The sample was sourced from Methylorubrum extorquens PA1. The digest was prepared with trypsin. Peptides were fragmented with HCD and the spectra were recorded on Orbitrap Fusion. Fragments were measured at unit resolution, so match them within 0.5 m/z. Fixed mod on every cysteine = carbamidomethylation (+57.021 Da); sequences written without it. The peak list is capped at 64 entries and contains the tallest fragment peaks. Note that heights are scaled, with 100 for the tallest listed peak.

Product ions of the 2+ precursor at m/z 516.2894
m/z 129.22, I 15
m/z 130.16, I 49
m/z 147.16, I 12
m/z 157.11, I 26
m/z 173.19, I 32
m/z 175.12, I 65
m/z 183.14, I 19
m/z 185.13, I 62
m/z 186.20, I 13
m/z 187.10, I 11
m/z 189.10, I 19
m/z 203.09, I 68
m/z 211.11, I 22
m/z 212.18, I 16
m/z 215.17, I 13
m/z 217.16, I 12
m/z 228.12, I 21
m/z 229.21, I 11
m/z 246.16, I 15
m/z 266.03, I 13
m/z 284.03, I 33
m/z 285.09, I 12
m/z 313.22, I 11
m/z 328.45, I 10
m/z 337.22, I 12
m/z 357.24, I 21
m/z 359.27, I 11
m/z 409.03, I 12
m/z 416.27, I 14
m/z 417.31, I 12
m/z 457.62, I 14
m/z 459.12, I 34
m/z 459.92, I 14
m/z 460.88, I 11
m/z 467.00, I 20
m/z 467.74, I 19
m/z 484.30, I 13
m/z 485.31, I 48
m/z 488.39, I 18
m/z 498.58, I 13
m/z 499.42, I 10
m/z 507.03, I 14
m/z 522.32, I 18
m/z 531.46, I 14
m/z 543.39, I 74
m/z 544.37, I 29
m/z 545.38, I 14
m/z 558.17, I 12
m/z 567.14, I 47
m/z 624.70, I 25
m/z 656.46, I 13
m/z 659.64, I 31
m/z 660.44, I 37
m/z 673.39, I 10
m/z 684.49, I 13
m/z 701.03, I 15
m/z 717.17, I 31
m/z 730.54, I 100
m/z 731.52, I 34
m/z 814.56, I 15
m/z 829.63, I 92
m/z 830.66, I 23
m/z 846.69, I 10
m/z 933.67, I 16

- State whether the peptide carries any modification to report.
  No, nothing to report.

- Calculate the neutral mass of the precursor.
  By the relation M = (m/z − 1.00728) × 2, M is 1030.564 Da.

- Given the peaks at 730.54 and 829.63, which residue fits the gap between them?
  The interval measures 99.09 and matches valine (V), residue mass 99.07.

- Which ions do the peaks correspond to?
  129.22 y1-18, 147.16 y1, 175.12 a2, 185.13 b2-18, 203.09 b2, 246.16 y2, 359.27 b4, 416.27 y4, 656.46 y6-17, 673.39 y6, 730.54 y7, 731.52 y7+i, 829.63 y8, 830.66 y8+i

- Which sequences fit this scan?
  TTVGQEAVVK
Match confidence: almost certain

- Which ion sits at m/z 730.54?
  What appears at m/z 730.54 is y7, namely the last 7 residues (GQEAVVK), charge 1+.

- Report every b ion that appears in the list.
  b2 and b4.